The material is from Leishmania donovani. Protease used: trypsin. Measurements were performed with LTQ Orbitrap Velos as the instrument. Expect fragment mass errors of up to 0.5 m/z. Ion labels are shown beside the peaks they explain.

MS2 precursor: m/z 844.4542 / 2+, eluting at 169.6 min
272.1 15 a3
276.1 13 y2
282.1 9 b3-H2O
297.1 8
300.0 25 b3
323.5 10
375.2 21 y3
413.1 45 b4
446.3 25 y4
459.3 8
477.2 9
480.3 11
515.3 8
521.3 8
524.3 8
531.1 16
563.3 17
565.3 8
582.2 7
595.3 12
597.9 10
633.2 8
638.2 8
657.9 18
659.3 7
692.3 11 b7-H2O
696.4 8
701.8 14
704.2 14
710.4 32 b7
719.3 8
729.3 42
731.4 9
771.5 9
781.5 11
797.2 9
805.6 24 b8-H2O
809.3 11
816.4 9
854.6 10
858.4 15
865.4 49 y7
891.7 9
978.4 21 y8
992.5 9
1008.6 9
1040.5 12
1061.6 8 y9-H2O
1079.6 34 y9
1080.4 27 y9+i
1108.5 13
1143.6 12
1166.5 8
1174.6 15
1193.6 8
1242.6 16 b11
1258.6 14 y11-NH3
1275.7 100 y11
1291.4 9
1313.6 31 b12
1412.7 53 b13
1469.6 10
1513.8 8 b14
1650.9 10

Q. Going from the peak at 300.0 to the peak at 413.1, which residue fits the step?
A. Between the peaks lies a gap of 113.1, matching leucine or isoleucine (L/I), for which the residue mass is 113.1.

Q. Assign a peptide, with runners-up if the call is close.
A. (ac)-ASVLPVTLC(cam)QMAVTR 99%

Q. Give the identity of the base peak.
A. Peak at m/z 1275.7, assigned y11: the last 11 residues (PVTLCQMAVTR), charge 1+.